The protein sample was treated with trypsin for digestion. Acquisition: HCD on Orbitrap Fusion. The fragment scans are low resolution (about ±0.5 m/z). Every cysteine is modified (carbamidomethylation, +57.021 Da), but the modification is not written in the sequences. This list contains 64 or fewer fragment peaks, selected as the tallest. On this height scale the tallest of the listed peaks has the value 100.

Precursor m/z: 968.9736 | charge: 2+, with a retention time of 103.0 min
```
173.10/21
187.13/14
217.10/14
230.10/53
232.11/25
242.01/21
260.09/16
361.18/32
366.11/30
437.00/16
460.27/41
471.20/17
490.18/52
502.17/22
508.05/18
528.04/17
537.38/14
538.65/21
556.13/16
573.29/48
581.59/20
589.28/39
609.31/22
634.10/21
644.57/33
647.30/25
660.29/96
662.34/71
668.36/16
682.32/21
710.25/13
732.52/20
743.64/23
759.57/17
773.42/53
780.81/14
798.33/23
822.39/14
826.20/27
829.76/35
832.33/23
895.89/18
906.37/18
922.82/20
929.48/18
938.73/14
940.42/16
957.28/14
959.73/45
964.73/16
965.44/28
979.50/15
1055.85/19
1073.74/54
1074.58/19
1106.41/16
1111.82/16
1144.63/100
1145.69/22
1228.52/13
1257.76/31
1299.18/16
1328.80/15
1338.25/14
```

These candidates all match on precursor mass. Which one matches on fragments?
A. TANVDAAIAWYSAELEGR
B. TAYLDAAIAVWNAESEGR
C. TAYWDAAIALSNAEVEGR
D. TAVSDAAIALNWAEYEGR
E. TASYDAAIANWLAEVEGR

TASYDAAIANWLAEVEGR (E). Tally of matched b and y ions: 5 for A, 3 for B, 6 for C, 4 for D and 16 for E.

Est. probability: 99%
Peak identities: b(2) = 173.10 | y(2) or a(3) = 232.11 | b(3) = 260.09 | y(3) = 361.18 | y(4) = 460.27 | y(9)++ = 537.38 | y(5) = 589.28 | b(6) = 609.31 | y(6) = 660.29 | b(7)-H2O = 662.34 | y(7) = 773.42 | precursor-H2O++ = 959.73 | y(9) = 1073.74 | y(9) M+1 = 1074.58 | y(10) = 1144.63 | y(10) M+1 = 1145.69 | y(11) = 1257.76 | y(12) = 1328.80